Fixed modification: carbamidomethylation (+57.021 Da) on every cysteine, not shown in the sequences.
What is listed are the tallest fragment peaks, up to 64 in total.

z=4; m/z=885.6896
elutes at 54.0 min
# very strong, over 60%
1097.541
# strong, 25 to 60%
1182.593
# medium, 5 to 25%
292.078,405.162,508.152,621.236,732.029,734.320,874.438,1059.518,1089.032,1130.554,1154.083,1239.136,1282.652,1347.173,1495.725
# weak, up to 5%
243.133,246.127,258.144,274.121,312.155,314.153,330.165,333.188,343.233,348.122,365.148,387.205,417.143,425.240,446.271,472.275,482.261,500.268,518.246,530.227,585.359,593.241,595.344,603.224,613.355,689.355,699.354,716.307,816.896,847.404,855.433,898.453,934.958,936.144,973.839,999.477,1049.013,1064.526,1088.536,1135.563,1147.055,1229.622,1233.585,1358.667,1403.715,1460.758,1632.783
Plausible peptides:
1. SEMCLILESLGIPVEVHHHEVAGQGQNEIGTR, 99%
Formula: C150H243N45O50S2; Share of listed intensity explained: 91%; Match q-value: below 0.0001; From protein: Glutamine synthetase (glnA1, Q0K990); Residues: 196-227; Taxon: Cupriavidus necator; Neutral mass: 3538.729 Da
Marked peaks: int(LE) (243.133); int(CL-CO) (246.127); int(SLG) (258.144); int(CL) (274.121); int(MC) (292.078); int(LES-H2O) (312.155); int(LES) (330.165); y3 (333.188); b3 (348.122); int(CLI) (387.205); int(MCL) (405.162); int(PVEV) (425.240); y4 (446.271); b4 (508.152); int(MCLI) (518.246); a5 (593.241); b5-H2O (603.224); b5 (621.236); y6 (689.355); int(PVEVHH) (699.354); b6-H2O (716.307); y20(3+) (732.029); b6 (734.320); y15(2+) (816.896); b7 (847.404); y24(3+) (855.433); y8 (874.438); y25(3+) (898.453); y17(2+) (934.958); y26(3+) (936.144); y27(3+) (973.839); y18(2+) (999.477); y19(2+) (1049.013); y10 (1059.518); y20-H2O(2+) (1088.536); y20-NH3(2+) (1089.032); y20(2+) (1097.541); y11 (1130.554); b20-H2O(2+) (1147.055); y21(2+) (1154.083); y22(2+) (1182.593); y12 (1229.622); b11 (1233.585); y23(2+) (1239.136); y24(2+) (1282.652); y25(2+) (1347.173); y13 (1358.667); y26(2+) (1403.715); y14 (1495.725); y15 (1632.783)

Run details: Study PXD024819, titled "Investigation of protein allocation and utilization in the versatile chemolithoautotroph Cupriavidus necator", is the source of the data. Species of origin: Cupriavidus necator H16. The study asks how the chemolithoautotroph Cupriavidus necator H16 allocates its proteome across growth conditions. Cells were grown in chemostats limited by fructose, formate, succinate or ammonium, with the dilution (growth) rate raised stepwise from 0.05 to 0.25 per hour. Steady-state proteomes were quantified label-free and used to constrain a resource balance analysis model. Experimental condition: strain: H16 (DSM 428); genome: GCA_000009285.2; material: whole cells; setting: chemostat steady state; medium: minimal medium, ammonium limitation (fructose carbon source); dilution rate: 0.20 per hour. The sample was digested using trypsin. Peptides were fragmented with HCD and the spectra were recorded on Q Exactive HF.